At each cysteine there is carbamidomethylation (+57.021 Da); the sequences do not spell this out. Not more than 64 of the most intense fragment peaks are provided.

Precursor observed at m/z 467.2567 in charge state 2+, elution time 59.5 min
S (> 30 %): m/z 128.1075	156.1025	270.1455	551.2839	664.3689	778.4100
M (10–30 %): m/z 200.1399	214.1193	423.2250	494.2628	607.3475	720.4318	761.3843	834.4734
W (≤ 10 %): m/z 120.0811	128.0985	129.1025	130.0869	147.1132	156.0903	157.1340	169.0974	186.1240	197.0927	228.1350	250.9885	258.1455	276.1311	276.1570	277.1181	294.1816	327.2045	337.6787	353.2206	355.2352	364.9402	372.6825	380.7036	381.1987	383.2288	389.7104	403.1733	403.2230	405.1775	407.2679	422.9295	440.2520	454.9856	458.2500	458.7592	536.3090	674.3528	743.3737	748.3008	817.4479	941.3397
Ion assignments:
147.1132,y1 +K
276.1570,y2 +E
423.2250,y3 +F
494.2628,y4 +A
551.2839,y5 +G
664.3689,y6 +L
778.4100,y7 +N
389.7104,y7^2
156.1025,b1 +(ac)-L
270.1455,b2 +N
383.2288,b3 +L
440.2520,b4 +G
129.1025,y1-H2O
130.0869,y1-NH3
258.1455,y2-H2O
761.3843,y7-NH3
380.7036,y7-H2O^2
381.1987,y7-NH3^2
128.1075,a1
355.2352,a3
458.2500,parent-H2O^2
200.1399,int. NL-CO
228.1350,int. NL
277.1181,int. FE
405.1775,int. GAFE
120.0811,imm F
Top candidate: (ac)-LNLGAFEK (99%)
Mods: acetylation on the N-terminus; Theoretical neutral mass: 932.4967 Da; Precursor mass error: +2.3 ppm; From protein: Signal-transducing adaptor protein 2 (STAP2, Q9UGK3); Taxon: Homo sapiens; Precursor neutral mass: 932.499 Da

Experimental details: The sample was taken from Homo sapiens. The protein sample was treated with trypsin for digestion. Fragmentation by HCD.